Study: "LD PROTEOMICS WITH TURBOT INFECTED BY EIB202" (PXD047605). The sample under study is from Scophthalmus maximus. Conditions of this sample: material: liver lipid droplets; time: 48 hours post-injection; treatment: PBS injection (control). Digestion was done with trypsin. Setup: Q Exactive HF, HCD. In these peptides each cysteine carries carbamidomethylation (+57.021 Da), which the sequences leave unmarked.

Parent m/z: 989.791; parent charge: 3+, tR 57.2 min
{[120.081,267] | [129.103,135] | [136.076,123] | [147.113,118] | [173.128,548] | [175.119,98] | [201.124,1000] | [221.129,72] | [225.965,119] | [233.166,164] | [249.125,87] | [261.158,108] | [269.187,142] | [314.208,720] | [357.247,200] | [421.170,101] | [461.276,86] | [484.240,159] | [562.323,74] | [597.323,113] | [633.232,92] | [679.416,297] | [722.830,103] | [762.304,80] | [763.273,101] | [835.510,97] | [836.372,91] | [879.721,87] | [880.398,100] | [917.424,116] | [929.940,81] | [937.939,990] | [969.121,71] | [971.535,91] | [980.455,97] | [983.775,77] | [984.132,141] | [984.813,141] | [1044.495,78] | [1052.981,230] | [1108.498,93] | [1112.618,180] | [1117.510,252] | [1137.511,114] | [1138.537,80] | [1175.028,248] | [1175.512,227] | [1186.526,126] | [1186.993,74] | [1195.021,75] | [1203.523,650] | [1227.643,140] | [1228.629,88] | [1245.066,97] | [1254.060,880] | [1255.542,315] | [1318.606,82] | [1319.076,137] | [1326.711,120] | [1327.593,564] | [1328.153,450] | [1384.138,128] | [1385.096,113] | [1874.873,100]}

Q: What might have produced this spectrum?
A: SLLFTGDEETPCCMVDNYRPPQPLK
Confidence: very strong

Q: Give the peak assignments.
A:
147.113 y1+ +K
357.247 y3+ +PL
679.416 y6+ +PPQ
835.510 y7+ +R
1112.618 y9+ +NY
1227.643 y10+ +D
1326.711 y11+ +V
1874.873 y15+
937.939 y15++
1052.981 y17++ +ET
1117.510 y18++ +E
1175.028 y19++ +D
1203.523 y20++ +G
1254.060 y21++ +T
1327.593 y22++ +F
1384.138 y23++ +L
201.124 b2+ +SL
314.208 b3+ +L
461.276 b4+ +F
562.323 b5+ +T
129.103 y1-H2O+
880.398 y14-H2O++
1108.498 y18-H2O++
1195.021 y20-NH3++
1245.066 y21-H2O++
1318.606 y22-H2O++
1319.076 y22-NH3++
173.128 a2+
983.775 precursor-H2O+++
984.132 precursor-NH3+++
221.129 int. FT-CO
233.166 int. LF-CO
249.125 int. FT
261.158 int. LF
421.170 int. FTGD
120.081 Imm-F
136.076 Imm-Y

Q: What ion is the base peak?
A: Peak at m/z 201.124, assigned b2+: the first 2 residues (SL), charge 1+.